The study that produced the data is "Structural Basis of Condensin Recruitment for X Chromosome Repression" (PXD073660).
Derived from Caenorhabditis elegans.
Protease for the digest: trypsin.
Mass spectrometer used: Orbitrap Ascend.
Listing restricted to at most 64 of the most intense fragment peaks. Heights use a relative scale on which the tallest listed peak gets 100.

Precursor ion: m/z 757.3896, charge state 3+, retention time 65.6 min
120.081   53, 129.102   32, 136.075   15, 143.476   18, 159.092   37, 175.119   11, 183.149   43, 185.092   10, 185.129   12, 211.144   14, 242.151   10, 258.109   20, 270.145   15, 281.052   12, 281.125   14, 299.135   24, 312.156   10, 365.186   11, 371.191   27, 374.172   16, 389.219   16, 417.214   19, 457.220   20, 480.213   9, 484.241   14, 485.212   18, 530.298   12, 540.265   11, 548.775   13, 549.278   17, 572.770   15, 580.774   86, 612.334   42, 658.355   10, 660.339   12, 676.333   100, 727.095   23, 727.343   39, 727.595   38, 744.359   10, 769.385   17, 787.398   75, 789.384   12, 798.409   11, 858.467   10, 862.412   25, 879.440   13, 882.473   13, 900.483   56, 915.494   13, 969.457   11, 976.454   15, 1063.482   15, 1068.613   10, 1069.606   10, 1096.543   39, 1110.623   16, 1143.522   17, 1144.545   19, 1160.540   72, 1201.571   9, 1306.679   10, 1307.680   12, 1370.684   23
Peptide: [Acetyl]-GLGFLQEIPIPSNWPVDAM[Oxidation]K
Conf.: medium
Precursor neutral mass: 2269.147 Da
Ion assignments: F immonium (120.081), y1-H2O (129.102), W immonium (159.092), internal IP-CO (183.149), internal PS (185.092), a2 (185.129), internal IP (211.144), a3 (242.151), internal QE (258.109), b3 (270.145), internal PSN-H2O (281.125), internal PSN (299.135), internal PVD (312.156), y3 (365.186), internal LQE (371.191), a4 (389.219), b4 (417.214), y4 (480.213), internal PSNW (485.212), b5 (530.298), y10-CH4SO++ (548.775), y10-CH4SO++ isotope (549.278), y10++ (580.774), y6-CH4SO (612.334), b6 (658.355), y6 (676.333), b7-H2O (769.385), b7 (787.398), y7-CH4SO (798.409), y7 (862.412), b8-H2O (882.473), b8 (900.483), y8 (976.454), y9 (1063.482), y10-CH4SO (1096.543), b10 (1110.623), y10-NH3 (1143.522), y10 (1160.540), y12-CH4SO (1306.679), y12-CH4SO isotope (1307.680), y12 (1370.684)